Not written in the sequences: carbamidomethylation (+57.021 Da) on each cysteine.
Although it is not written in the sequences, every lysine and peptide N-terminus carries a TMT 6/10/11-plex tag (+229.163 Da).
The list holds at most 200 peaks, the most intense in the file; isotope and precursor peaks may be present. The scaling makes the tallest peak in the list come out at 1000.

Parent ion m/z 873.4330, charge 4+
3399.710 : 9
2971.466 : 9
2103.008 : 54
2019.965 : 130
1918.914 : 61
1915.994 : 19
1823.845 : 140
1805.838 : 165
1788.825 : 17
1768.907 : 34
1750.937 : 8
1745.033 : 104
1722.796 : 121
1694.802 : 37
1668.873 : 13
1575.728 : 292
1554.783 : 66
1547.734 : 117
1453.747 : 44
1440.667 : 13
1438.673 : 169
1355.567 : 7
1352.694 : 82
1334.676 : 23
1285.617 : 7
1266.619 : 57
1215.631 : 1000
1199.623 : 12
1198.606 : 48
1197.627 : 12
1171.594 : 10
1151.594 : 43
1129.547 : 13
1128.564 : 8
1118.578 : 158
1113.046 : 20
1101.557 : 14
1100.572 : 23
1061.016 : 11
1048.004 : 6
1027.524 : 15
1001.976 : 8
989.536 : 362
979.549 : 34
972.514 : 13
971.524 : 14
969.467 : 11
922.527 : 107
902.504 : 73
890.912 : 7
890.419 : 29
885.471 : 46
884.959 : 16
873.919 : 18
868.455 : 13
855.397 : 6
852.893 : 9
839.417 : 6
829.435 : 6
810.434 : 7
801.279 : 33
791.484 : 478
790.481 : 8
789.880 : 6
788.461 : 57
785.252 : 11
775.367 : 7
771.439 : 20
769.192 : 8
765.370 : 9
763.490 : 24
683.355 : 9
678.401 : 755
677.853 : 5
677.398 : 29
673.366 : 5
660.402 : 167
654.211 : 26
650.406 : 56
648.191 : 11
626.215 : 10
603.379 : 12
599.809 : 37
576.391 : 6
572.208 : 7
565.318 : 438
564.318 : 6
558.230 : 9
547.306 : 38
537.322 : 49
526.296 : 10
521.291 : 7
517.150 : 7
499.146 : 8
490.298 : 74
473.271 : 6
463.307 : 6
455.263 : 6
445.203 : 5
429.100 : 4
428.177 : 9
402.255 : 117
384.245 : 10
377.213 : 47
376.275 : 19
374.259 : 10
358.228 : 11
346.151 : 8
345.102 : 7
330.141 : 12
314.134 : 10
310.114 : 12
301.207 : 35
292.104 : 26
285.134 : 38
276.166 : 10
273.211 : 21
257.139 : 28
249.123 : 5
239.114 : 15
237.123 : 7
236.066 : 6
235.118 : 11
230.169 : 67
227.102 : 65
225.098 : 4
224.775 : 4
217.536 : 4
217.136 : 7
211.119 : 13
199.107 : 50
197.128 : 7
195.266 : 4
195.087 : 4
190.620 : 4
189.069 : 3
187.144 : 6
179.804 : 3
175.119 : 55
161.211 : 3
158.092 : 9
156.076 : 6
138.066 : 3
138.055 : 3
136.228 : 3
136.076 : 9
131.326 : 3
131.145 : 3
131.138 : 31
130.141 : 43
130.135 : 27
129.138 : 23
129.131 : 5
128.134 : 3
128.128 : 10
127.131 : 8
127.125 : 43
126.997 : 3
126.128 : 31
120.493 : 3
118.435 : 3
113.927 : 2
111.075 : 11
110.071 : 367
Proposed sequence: ATYLIMGGDDGDHFTITTHPESNQGILTTR - 99%
Modifications: only the fixed ones
Formula: C148[13C]4H237N40[15N]O51S
Calculated monoisotopic mass: 3489.7037 Da
Precursor mass error: -0.2 ppm
Matched intensity: 90%
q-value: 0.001
Measured neutral mass: 3489.703 Da
Residues whose order the peaks leave open: G8-D9, G11-D12
Interpreted peaks: y1 175.12, y2 276.17, y3 377.21, y4 490.30, y5 603.38, y6 660.40, y7 788.46, y8 902.50, y9 989.54, y10 1118.58, y11 1215.63, y12 1352.69, y13 1453.75, y14 1554.78, y16 1768.91, y16^2 884.96, y17 1915.99, y20^2 1113.05, b1 301.21, b2 402.26, b3 565.32, b4 678.40, b5 791.48, b6 922.53, b7 979.55, b9 1151.59, b10 1266.62, b12 1438.67, b13 1575.73, b14 1722.80, b15 1823.85, y1-NH3 158.09, y4-NH3 473.27, y7-NH3 771.44, y8-NH3 885.47, y9-H2O 971.52, y9-NH3 972.51, y10-H2O 1100.57, y10-NH3 1101.56, y11-H2O 1197.63, y11-NH3 1198.61, y11-NH3^2 599.81, y12-H2O 1334.68, b2-H2O 384.25, b3-H2O 547.31, b14-H2O^2 852.89, b15-H2O 1805.84, b16-H2O 1918.91, b17-H2O 2019.97, b18-H2O^2 1061.02, b19-H2O^2 1129.55, a1 273.21, a2 374.26, a3 537.32, a4 650.41, a5 763.49, a13 1547.73, a14 1694.80, internal-MG 189.07, internal-PE-CO 199.11, internal-TH-CO 211.12, internal-PE 227.10, internal-HP 235.12, internal-TH 239.11, internal-FT 249.12, internal-HF-CO 257.14, internal-HF 285.13, internal-GDH 310.11, internal-PES 314.13, internal-SNQ 330.14, internal-GGDD 345.10, internal-PESN 428.18, H immonium 110.07, Y immonium 136.08, tag ion 230.17, reporter 126.13, reporter 127.13, reporter 127.13, reporter 128.13, reporter 128.13, reporter 129.13, reporter 129.14, reporter 130.14, reporter 130.14, reporter 131.14, reporter 131.15, H immonium+i 111.08

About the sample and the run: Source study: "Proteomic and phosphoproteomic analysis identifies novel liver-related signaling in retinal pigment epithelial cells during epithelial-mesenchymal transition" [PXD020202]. Source organism: Homo sapiens. Experimental condition: strain: hiPSC-derived retinal pigment epithelium (from IMR-90 fibroblast iPSCs); material: cells. Enzymatic digestion was performed using trypsin. Acquired on Q Exactive. Processing: isotope clusters collapsed and converted to charge 1; other peaks left as measured.